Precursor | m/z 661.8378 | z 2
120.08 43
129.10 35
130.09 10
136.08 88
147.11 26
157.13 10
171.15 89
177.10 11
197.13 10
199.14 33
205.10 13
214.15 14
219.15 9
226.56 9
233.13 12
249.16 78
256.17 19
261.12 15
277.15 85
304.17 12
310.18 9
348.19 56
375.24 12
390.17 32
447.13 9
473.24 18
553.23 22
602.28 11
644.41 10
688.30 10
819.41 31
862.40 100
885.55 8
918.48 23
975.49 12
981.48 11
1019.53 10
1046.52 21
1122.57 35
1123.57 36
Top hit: LYAIPYEYYK (99%)
Mods: none
Mass error: +1.2 ppm
Backbone bonds with an ion: 7 of 9
From protein: Acetate kinase (ackA, H9UAT5)
Residues: 160-169
Residues the ladder does not order: L1-Y2, P5-Y6
Interpreted peaks: 129.10 = y1-H2O, 130.09 = y1-NH3, 136.08 = imm Y, 147.11 = y1, 233.13 = internal PY-CO, 249.16 = a2, 261.12 = internal PY, 277.15 = b2, 310.18 = y2, 348.19 = b3, 390.17 = internal PYE, 473.24 = y3, 553.23 = internal PYEY, 602.28 = y4, 862.40 = y6, 975.49 = y7, 1046.52 = y8

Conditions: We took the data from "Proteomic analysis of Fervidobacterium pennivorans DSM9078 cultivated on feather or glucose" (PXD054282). Species of origin: Fervidobacterium pennivorans DSM 9078. Sample conditions: strain: DSM 9078; genome: CP003260. The digestion used trypsin. Spectra from Orbitrap Exploris 480.